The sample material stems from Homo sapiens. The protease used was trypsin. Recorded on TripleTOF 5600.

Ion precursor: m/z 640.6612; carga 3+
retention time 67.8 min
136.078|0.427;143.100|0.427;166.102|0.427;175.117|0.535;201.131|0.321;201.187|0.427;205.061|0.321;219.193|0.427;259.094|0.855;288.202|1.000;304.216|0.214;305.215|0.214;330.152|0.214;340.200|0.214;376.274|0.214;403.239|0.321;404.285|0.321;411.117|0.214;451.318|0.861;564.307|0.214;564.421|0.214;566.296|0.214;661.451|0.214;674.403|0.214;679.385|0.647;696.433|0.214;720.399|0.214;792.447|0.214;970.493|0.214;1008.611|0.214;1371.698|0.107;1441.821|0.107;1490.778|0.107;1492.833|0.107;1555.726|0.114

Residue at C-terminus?
Arginine, R.

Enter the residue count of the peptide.
The peptide is 13 residues long.

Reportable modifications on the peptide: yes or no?
Yes, the peptide bears an iTRAQ 8-plex tag on the N-terminus and methylthio (MMTS) blocking on C4.

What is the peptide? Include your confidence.
[+304.2054]-VEGC[+45.9877]FNQLLYDIR
Estimated probability: 99%

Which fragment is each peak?
ion	m/z
y1 +R	175.12
y2 +I	288.20
y4 +YD	566.30
y5 +L	679.39
y6 +L	792.45
b1 +[+304.2054]-V	404.29
int(C[+45.9877]FN)	411.12
Y immonium	136.08
intact tag	305.22

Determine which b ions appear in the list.
b1.

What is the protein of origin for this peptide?
Tetraspanin-1 (TSPAN1, O60635), residues 197 to 209.

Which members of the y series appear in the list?
y1, y2, y4, y5 and y6.